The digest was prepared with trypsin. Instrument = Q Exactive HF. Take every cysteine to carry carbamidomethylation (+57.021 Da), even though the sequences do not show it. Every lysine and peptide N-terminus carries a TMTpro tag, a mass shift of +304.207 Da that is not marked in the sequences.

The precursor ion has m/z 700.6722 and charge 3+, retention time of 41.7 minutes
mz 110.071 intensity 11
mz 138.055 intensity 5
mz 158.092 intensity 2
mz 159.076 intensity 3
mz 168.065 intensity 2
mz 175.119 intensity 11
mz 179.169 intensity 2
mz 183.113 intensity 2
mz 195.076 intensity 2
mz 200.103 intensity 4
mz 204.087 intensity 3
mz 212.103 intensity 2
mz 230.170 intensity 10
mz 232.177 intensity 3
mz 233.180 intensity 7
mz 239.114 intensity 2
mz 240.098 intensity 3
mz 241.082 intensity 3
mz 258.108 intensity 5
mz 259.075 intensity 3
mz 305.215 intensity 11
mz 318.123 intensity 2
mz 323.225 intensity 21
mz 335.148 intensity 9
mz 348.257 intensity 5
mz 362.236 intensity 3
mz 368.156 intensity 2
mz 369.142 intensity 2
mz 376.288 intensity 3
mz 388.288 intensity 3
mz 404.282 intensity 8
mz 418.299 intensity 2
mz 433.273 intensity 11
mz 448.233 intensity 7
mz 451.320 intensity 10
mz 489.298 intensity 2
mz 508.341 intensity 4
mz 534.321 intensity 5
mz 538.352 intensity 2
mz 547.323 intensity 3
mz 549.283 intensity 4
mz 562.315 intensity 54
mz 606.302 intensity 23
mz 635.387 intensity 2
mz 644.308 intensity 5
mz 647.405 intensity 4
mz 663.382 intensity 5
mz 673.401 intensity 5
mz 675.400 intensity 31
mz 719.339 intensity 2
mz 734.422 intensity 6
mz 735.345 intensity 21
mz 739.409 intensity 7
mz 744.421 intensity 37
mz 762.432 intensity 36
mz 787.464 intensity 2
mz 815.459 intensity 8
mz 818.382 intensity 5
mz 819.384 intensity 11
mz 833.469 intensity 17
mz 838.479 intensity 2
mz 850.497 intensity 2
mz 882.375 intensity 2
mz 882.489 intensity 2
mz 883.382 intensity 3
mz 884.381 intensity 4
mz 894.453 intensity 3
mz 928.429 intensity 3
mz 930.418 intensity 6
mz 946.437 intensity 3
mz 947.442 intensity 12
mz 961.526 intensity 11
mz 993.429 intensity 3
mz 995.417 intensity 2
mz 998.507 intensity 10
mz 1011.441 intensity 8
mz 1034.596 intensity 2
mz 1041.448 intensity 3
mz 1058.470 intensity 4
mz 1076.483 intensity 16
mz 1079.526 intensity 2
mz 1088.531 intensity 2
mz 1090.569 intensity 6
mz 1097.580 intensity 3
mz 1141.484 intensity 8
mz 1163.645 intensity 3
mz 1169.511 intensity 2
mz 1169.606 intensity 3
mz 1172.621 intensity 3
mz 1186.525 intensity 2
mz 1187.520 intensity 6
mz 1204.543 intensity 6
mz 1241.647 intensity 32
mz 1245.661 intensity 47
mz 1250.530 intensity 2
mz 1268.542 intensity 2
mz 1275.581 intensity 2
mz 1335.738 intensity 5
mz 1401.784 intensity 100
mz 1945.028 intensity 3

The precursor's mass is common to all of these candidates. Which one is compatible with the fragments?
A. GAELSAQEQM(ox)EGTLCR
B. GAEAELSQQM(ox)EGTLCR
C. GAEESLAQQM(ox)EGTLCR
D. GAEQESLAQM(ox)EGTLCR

Option A. How many b and y ions does each candidate match? 15 for A, 11 for B, 11 for C and 11 for D.

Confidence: near certain
Assignments:
562.315,b3
744.421,b5-H2O
762.432,b5
675.400,b4
606.302,y5
735.345,y6
833.469,b6
175.119,y1
305.215,cleaved tag
961.526,b7
433.273,b2
335.148,y2
815.459,b6-H2O
448.233,y3
1090.569,b8
534.321,a3
818.382,y7-CH4SO
647.405,a4
549.283,y4
946.437,y8-CH4SO
362.236,b1
882.375,y7
318.123,y2-NH3
158.092,y1-NH3